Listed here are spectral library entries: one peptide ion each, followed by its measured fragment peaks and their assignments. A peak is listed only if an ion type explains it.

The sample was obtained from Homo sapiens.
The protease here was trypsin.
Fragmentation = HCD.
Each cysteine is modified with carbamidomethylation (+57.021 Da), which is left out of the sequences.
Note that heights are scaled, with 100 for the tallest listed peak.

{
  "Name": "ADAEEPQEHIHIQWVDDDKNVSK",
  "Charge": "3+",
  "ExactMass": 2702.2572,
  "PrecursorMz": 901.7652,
  "peaks": [[187.071, 19, "b2"], [201.087, 28, "AE internal"], [226.118, 7, "PQ internal"], [234.144, 9, "y2"], [251.150, 8, "HI internal"], [258.108, 28, "b3"], [316.112, 8, "DAE internal"], [330.128, 9, "AEE internal"], [359.155, 9, "a4"], [369.139, 8, "b4-18"], [387.150, 30, "b4"], [445.157, 7, "DAEE internal"], [516.194, 9, "b5"], [575.350, 21, "y5"], [629.280, 7, "b11^2+"], [742.356, 6, "PQEHIH internal"], [749.842, 14, "b13^2+"], [805.397, 16, "y7"], [895.745, 8, "p-18^3+"], [920.431, 19, "y8"], [1019.501, 16, "y9"], [1037.504, 9, "y17-17^2+"], [1094.546, 100, "y18^2+"], [1120.481, 9, "b10"], [1150.055, 8, "y19-18^2+"], [1150.552, 24, "y19-17^2+"], [1205.574, 31, "y10"], [1316.611, 10, "y22^2+"], [1333.638, 7, "y11"], [1583.775, 7, "y13"]]
}
Estimated probability: 0.99

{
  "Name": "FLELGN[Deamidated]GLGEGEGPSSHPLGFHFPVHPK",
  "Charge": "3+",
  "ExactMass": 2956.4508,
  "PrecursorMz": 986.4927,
  "peaks": [[215.139, 12, "LE-28 internal"], [233.165, 100, "a2"], [235.119, 9, "HP internal"], [243.133, 15, "LE internal"], [244.164, 27, "y2"], [261.159, 80, "b2"], [318.182, 4, "LGF internal"], [334.187, 7, "PVH internal"], [381.222, 12, "y3"], [390.202, 73, "b3"], [503.286, 14, "b4"], [577.346, 32, "y5"], [638.350, 11, "y11^2+"], [724.409, 13, "y6"], [861.472, 4, "y7"], [870.951, 25, "y16^2+"], [899.775, 4, "y26^3+"], [926.464, 4, "y17-18^2+"], [963.986, 30, "y18^2+"], [1028.502, 5, "y19^2+"], [1048.502, 9, "y20-17^2+"], [1057.021, 44, "y20^2+"], [1065.560, 12, "y9"], [1113.554, 11, "y21^2+"], [1133.056, 8, "y22-18^2+"], [1142.070, 32, "y22^2+"], [1142.565, 50, "y22^2+ M+1"], [1190.566, 9, "y23-18^2+"], [1199.587, 27, "y23^2+"], [1200.080, 44, "y23^2+ M+1"], [1219.080, 10, "y24-18^2+"], [1219.586, 17, "y24-17^2+"], [1228.094, 71, "y24^2+"], [1275.705, 37, "y11"], [1276.124, 4, "y25-17^2+"], [1284.625, 19, "y25^2+"], [1285.132, 34, "y25^2+ M+1"], [1340.649, 20, "y26-17^2+"], [1349.162, 20, "y26^2+"]]
}
Estimated probability: 0.99